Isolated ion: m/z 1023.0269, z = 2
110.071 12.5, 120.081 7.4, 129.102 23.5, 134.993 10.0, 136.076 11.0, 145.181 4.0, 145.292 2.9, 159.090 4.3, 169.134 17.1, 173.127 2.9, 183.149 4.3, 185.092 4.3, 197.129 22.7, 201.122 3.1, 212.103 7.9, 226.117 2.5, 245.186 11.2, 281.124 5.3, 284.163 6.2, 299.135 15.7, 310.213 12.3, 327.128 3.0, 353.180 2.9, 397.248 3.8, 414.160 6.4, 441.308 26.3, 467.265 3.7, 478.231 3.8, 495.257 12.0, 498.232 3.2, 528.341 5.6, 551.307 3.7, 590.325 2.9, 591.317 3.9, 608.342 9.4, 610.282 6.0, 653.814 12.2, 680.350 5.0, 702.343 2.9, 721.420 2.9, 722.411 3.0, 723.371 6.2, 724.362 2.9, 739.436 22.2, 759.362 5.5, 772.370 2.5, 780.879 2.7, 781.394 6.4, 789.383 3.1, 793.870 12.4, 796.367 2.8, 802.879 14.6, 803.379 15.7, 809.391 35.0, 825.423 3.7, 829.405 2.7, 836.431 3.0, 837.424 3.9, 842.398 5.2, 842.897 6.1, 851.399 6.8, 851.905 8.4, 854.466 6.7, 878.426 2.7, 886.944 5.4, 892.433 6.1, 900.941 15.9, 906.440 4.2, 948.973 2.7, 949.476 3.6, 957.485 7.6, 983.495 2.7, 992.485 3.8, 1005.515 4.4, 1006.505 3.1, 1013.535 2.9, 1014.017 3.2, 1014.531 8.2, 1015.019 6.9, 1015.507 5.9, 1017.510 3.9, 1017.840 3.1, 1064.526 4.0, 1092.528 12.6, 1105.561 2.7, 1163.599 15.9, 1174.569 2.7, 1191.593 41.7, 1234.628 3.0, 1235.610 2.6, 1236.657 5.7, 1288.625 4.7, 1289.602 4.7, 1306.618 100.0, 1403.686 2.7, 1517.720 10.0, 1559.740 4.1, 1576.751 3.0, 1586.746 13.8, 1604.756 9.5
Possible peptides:
- LGSHREEPWVDPNSPVLL [99%]
Elemental formula: C92H141N25O28; Calculated monoisotopic mass: 2044.0378 Da; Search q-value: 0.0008; Precursor neutral mass: 2044.039 Da; Stretches of unproven order: L1-R5
Assigned peaks:
ion	m/z
y2	245.186
y4	441.308
y5	528.341
y7	739.436
y8	854.466
y11	1236.657
b5	551.307
b6	680.350
b7	809.391
b8	906.440
b9	1092.528
b10	1191.593
b11	1306.618
b11 2+	653.814
b12	1403.686
b12 2+	702.343
b13	1517.720
b13 2+	759.362
b14	1604.756
b14 2+	802.879
b15 2+	851.399
b16 2+	900.941
b17 2+	957.485
y7-H2O	721.420
y7-NH3	722.411
b10-NH3	1174.569
b11-H2O	1288.625
b11-NH3	1289.602
b14-H2O	1586.746
b14-H2O 2+	793.870
b15-H2O 2+	842.398
b15-NH3 2+	842.897
b16-NH3 2+	892.433
b17-NH3 2+	948.973
a7	781.394
a9	1064.526
a10	1163.599
a14	1576.751
prec-H2O 2+	1014.017
PV-CO internal	169.134
SP internal	185.092
PV internal	197.129
PN internal	212.103
PNS-H2O internal	281.124
SPV internal	284.163
PNS internal	299.135
PVL internal	310.213
DPN internal	327.128
SPVL internal	397.248
DPNS internal	414.160
PNSPV internal	495.257
PNSPVL internal	608.342
Imm-H	110.071
Imm-W	159.090
b14 2+ M+1	803.379
b15 2+ M+1	851.905
b17-NH3 2+ M+1	949.476

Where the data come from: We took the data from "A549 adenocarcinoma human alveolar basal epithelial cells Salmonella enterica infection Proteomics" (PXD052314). The study covers Escherichia coli and Homo sapiens. Peptides analyzed as is, no protease digest. The spectra come from Orbitrap Exploris 480, and fragmentation was by HCD.